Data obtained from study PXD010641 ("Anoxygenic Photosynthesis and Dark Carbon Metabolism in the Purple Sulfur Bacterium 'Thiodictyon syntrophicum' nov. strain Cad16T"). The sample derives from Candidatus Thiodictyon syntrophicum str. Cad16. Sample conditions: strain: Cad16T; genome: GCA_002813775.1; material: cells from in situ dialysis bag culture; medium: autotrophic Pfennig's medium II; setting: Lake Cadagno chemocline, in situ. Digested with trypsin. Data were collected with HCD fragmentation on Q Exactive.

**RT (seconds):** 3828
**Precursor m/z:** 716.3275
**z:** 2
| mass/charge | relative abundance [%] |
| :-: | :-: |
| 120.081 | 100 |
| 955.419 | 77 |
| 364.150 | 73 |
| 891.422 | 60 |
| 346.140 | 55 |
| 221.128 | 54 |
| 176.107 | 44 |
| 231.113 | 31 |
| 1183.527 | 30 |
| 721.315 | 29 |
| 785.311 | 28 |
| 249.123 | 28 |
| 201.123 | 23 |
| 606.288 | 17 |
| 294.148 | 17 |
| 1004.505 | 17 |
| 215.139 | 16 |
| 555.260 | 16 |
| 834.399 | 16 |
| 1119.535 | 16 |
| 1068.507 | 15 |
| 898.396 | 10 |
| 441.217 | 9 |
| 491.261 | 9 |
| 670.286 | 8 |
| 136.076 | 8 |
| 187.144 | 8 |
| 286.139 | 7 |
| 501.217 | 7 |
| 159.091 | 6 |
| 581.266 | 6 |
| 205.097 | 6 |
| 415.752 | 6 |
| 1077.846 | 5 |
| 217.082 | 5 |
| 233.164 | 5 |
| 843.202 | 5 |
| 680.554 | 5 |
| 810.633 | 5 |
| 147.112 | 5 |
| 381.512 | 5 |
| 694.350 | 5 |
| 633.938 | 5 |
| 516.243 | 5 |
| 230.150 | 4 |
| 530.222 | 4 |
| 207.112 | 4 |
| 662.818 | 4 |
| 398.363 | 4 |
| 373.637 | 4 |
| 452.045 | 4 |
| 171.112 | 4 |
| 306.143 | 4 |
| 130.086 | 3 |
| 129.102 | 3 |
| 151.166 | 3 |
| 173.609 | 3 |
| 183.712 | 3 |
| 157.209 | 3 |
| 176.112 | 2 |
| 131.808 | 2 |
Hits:
1. FTDLGIDDNFM[Oxidation]K - very high, 99%
Elemental formula: C63H94N14O22S; Theoretical neutral mass: 1430.6388 Da; Matched intensity: 78%; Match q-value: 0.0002; Species: Candidatus Thiodictyon; Neutral mass: 1430.640 Da
What each peak is: imm(F) (120.081) | y1-H2O (129.102) | y1-NH3 (130.086) | y1 (147.112) | internal LG (171.112) | internal TD (217.082) | a2 (221.128) | y2-CH4SO (230.150) | b2-H2O (231.113) | b2 (249.123) | internal DLG (286.139) | y2 (294.148) | b3-H2O (346.140) | b3 (364.150) | y3 (441.217) | y4-CH4SO (491.261) | b5-H2O (516.243) | y4 (555.260) | y5-CH4SO (606.288) | y5 (670.286) | y6-CH4SO (721.315) | y6 (785.311) | y7-CH4SO (834.399) | y8-CH4SO (891.422) | y7 (898.396) | y8 (955.419) | y9-CH4SO (1004.505) | y9 (1068.507) | y10-CH4SO (1119.535) | y10 (1183.527)